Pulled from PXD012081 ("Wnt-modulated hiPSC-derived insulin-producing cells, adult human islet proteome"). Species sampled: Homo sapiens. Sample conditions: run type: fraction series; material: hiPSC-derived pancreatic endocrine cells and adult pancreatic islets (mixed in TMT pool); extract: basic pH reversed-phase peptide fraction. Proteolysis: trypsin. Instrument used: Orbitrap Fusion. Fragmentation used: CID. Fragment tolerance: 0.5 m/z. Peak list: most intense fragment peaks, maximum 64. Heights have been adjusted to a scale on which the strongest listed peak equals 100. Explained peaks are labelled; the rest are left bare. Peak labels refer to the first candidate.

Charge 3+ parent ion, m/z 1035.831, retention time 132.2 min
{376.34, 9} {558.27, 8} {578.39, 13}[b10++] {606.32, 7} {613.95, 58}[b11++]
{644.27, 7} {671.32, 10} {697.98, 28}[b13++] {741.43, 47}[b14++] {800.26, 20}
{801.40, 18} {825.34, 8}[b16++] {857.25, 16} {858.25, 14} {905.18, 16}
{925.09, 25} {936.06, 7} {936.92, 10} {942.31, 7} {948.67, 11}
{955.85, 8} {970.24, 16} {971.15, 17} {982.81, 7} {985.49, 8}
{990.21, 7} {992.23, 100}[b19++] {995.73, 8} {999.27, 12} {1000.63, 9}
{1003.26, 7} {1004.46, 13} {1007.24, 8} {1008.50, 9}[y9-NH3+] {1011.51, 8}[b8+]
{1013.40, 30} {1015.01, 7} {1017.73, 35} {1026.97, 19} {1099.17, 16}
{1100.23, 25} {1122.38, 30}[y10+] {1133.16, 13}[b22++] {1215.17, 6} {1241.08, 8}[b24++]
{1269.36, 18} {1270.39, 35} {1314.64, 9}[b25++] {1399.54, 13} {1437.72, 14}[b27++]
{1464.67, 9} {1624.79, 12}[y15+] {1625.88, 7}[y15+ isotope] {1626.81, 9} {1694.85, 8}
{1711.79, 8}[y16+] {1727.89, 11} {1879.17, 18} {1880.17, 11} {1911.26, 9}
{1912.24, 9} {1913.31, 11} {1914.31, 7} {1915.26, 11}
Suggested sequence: [TMT6plex]-RLLSPAGSSGAPASPAC[Carbamidomethyl]SSPPSSEFMDVN
Probability: 0.90
Modifications: a TMT 6/10/11-plex tag on the N-terminus and carbamidomethylation on C17
Backbone bonds with an ion: 11 of 28
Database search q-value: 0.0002
Species: Homo sapiens
Neutral mass: 3104.471 Da
Stretches of unproven order: R1-S8, S9-G10, P12-A13, P15-A16, C17-S19, P20-S22, S23-E24, M26-D27, V28-N29